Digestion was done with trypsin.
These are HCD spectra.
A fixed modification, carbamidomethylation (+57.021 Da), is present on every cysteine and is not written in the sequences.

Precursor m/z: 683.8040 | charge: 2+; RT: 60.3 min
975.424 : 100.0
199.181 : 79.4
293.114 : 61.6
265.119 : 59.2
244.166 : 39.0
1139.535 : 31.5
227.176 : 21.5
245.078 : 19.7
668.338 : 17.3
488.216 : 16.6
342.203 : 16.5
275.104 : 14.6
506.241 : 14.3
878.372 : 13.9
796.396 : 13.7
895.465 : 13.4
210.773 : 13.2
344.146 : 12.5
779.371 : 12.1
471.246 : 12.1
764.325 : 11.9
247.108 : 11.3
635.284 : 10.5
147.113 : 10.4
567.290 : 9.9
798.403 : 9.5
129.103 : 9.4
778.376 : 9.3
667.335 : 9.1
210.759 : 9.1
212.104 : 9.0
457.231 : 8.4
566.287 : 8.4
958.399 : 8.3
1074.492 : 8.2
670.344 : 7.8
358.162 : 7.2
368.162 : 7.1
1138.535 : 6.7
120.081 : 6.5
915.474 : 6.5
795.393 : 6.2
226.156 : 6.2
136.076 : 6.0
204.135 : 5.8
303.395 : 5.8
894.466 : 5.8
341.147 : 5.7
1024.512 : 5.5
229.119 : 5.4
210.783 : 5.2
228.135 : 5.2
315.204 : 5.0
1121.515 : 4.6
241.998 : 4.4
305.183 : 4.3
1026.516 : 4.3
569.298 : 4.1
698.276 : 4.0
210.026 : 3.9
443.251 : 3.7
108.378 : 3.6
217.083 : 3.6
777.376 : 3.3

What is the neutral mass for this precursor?
1365.593 Da. Working: subtract the proton mass 1.00728 from the m/z, then multiply by 2.

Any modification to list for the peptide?
No modification to report.

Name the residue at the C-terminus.
K, that is, lysine.

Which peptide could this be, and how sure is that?
1. EYVPNEEGGNMK	confident, 99%

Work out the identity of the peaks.
129.103 y1-H2O, 136.076 Y immonium, 147.113 y1, 265.119 a2, 275.104 b2-H2O, 293.114 b2, 341.147 internal-PNE, 488.216 y9++, 506.241 y5, 635.284 y6, 764.325 y7, 878.372 y8, 958.399 y9-NH3, 1074.492 y10

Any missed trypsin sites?
None.

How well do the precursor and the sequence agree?
m/z (calc) = 683.8008; error = +4.7 ppm.